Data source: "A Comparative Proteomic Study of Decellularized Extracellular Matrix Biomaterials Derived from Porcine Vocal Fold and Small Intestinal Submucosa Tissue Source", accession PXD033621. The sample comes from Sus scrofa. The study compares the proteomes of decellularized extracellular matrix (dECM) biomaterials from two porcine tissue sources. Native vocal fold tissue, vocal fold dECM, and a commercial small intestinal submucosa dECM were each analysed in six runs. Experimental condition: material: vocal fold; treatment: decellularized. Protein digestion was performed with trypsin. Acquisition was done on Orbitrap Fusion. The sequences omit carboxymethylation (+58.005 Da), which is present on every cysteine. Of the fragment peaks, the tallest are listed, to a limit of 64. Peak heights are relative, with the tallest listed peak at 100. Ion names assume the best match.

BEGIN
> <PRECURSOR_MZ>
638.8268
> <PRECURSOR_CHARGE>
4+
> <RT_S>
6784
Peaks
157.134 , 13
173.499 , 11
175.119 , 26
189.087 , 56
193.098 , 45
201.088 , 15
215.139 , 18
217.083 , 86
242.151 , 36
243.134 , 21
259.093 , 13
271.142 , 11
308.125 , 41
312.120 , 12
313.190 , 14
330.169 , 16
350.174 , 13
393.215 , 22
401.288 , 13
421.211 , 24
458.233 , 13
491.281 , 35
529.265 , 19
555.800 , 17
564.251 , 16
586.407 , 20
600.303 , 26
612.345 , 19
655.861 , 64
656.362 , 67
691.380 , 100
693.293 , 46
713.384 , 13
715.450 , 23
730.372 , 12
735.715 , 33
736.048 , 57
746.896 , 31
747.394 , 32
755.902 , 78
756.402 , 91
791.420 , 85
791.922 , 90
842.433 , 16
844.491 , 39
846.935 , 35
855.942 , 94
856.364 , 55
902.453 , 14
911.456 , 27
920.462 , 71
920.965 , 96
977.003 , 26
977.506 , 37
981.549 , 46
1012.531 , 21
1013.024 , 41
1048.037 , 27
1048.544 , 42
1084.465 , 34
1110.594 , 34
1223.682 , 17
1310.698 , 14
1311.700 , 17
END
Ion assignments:
* 175.12 = y1
* 401.29 = y3
* 586.41 = y5
* 715.45 = y6
* 844.49 = y7
* 981.55 = y8
* 491.28 = y8++
* 1110.59 = y9
* 555.80 = y9++
* 1223.68 = y10
* 612.35 = y10++
* 1310.70 = y11
* 655.86 = y11++
* 691.38 = y12++
* 755.90 = y13++
* 791.42 = y14++
* 855.94 = y15++
* 920.46 = y16++
* 977.00 = y17++
* 1012.53 = y18++
* 1048.04 = y19++
* 217.08 = b2
* 330.17 = b3
* 458.23 = b4
* 529.27 = b5
* 600.30 = b6
* 713.38 = b7
* 842.43 = b8
* 746.90 = y13-H2O++
* 747.39 = y13-NH3++
* 846.94 = y15-H2O++
* 911.46 = y16-H2O++
* 189.09 = a2
* 201.09 = EA internal
* 215.14 = EI-CO internal
* 242.15 = IQ internal
* 243.13 = EI internal
* 259.09 = EE internal
* 271.14 = QAA internal
* 313.19 = IQA internal
* 656.36 = y11++ isotope
* 756.40 = y13++ isotope
* 791.92 = y14++ isotope
* 920.97 = y16++ isotope
* 977.51 = y17++ isotope
* 1013.02 = y18++ isotope
* 1048.54 = y19++ isotope
* 1311.70 = y11 isotope
Candidates:
1. SEIQAALEEAEASLEHEEGKILR (confidence 50%)
2. SELQAALEEAEASLEHEEGKILR (confidence 50%)
The sequence fits with Ile and with Leu.
Observed mass: 2551.278 Da